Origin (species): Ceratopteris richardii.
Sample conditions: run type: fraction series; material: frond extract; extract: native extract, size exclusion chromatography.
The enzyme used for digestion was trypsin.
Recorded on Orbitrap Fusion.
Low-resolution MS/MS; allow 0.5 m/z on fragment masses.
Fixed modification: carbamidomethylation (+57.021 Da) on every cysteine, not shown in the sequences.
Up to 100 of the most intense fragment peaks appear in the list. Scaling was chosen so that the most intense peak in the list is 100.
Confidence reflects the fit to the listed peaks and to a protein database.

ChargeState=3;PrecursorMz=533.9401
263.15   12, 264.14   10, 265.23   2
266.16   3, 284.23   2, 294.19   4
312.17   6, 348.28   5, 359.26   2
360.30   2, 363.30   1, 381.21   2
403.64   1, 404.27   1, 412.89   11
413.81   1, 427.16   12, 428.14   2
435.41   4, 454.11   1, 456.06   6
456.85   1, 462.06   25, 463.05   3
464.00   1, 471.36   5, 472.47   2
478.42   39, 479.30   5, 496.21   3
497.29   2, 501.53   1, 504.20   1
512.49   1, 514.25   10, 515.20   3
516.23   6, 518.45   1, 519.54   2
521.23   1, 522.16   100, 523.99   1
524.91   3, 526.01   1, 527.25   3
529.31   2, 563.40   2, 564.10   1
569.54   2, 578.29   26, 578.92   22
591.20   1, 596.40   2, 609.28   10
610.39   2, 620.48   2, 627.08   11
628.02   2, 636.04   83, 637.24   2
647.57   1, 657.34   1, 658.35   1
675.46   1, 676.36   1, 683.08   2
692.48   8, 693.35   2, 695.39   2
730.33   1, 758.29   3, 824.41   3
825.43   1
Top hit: ESIDSLMEVVHAAAK (prob. 99%)
Modifications: none; Molecular formula: C68H114N18O24S; Protein match: Inositol-1-monophosphatase (KP509_29G080800, A0A8T2RB10); Observed mass: 1598.798 Da; Order not fixed by the main ion series: E1-S2, D4-L6, V9-H11, A12-K15
Assigned peaks: y4 (360.30), y7++ +VVH (348.28), y8 +E (824.41), y8++ (412.89), y9++ +M (478.42), y12++ +DSL (636.04), y13++ +I (692.48), y13+++ (462.06), b3-H2O (312.17), b4-H2O (427.16), b5-H2O (514.25), y11++ or y6-H2O (578.29), b4-H2O M+1 (428.14), b5-H2O M+1 (515.20), y8 M+1 (825.43)